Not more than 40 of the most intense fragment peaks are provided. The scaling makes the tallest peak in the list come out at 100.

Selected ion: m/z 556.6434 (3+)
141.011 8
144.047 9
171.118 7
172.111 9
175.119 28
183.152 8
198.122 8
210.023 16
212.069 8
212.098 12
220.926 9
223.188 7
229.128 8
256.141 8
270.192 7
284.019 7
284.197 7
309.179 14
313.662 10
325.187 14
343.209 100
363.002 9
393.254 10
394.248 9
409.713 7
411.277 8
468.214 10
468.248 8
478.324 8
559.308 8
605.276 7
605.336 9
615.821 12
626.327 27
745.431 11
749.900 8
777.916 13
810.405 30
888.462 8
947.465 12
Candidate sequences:
1) LGGPLLGLHPSPADPAR | 0.99
Molecular formula: C75H122N22O21; Theoretical neutral mass: 1666.9155 Da; Precursor mass error: -4.3 ppm; Explained intensity: 52%; Cleavages seen: 8 of 16; Protein match: WD repeat-containing protein 75 second beta-propeller domain-containing protein (CHLRE_04g215350v5, A0A2K3DTS3); Residues: 276-292; Organism: Chlamydomonas reinhardtii; Observed mass: 1666.908 Da; Order not shown by the fragments: G2-P4, L6-L8, P10-S11, P12-D14, P15-A16
Identified fragments: y1+ +R 175.119 | y3+ +PA 343.209 | y3++ 172.111 | y6+ +PAD 626.327 | y6++ 313.662 | y8+ +PS 810.405 | y9+ +H 947.465 | y12++ +LGL 615.821 | y16++ 777.916 | b4+ 325.187 | y2-NH3+ 229.128 | internal-LLG 284.197

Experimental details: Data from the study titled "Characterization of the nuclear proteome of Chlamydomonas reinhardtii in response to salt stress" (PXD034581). Biological source: Chlamydomonas reinhardtii. Experimental condition: strain: CC-503 cw92 mt+; material: cells; extract: nuclear proteins; medium: TAP medium; time: 24 h. The protein sample was treated with trypsin for digestion. MS/MS acquired on maXis.